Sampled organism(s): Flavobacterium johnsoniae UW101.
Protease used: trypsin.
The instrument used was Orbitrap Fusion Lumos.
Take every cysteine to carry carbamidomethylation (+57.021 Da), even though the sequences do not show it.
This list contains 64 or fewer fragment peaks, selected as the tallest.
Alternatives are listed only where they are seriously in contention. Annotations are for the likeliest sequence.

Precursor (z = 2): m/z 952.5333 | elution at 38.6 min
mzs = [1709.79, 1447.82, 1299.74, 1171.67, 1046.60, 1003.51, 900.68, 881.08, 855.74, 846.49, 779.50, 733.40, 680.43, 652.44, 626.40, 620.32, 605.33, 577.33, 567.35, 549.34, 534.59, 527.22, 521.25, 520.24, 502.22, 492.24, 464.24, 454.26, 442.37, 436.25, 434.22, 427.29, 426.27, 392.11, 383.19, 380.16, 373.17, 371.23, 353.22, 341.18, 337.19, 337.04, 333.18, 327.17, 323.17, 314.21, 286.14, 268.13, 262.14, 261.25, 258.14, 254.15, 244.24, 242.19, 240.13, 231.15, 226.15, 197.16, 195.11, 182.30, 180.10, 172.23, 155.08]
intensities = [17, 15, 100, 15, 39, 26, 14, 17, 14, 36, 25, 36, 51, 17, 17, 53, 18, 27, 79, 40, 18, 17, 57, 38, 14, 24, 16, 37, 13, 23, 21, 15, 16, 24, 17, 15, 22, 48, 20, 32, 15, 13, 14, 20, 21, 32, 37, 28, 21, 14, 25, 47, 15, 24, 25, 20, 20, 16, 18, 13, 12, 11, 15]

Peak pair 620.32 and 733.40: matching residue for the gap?
It works out to 113.08, which fits leucine or isoleucine (L/I) (residue mass 113.08).

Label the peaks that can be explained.
y2+ at 262.14, y3+ at 333.18, y4+ at 434.22, y5+ at 521.25, y6+ at 620.32, y7+ at 733.40, y8+ at 846.49, y10+ at 1046.60, y13+ at 1299.74, b2+ at 242.19, b3+ at 371.23, b5+ at 605.33, b11+ at 1171.67, b3-H2O+ at 353.22, b9-H2O++ at 464.24, b11-H2O++ at 577.33, int. PGV at 254.15, int. SIL at 314.21, int. PGVS at 341.18, int. SILI at 427.29, int. PGVSI at 454.26, int. KESF at 492.24, int. PGVSIL at 567.35

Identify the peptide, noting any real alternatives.
IKESFPGVSILIVSTADK, 99%